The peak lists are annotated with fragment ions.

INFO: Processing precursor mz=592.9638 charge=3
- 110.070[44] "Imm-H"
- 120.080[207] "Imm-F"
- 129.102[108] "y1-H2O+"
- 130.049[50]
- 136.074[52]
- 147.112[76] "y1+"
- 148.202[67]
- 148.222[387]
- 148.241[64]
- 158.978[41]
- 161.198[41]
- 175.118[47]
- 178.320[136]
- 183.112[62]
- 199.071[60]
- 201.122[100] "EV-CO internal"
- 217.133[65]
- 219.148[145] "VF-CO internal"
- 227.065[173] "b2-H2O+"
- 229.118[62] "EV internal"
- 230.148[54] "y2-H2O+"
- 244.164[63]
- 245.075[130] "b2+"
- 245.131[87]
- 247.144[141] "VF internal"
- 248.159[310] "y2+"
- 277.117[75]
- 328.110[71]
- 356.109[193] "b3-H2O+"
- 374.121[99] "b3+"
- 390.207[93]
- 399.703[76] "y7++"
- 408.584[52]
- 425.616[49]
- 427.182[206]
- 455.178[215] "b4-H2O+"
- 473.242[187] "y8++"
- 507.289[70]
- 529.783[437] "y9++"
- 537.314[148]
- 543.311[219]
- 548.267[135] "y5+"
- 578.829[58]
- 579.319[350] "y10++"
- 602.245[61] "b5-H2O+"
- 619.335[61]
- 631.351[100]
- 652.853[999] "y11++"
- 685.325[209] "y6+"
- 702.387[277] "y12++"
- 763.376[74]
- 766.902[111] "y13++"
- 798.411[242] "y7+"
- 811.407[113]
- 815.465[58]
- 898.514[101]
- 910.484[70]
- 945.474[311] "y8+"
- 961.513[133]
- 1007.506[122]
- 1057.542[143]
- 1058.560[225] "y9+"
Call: EDEVFVLFLHGQDTK [0.99]
Modified residues: none
Mass error: -1.9 ppm
Intensity explained: 64%
Measured neutral mass: 1775.870 Da
Order not fixed by the main ion series: E1-D2, G11-D13

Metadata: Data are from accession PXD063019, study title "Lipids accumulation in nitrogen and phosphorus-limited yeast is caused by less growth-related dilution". The study covers Yarrowia lipolytica and Rhodotorula toruloides. Sample details: strain: IFO0880; material: cells; method: label-free data-dependent acquisition, Orbitrap Fusion Lumos. Proteins were cut into peptides with trypsin. Which fragmentation method? HCD.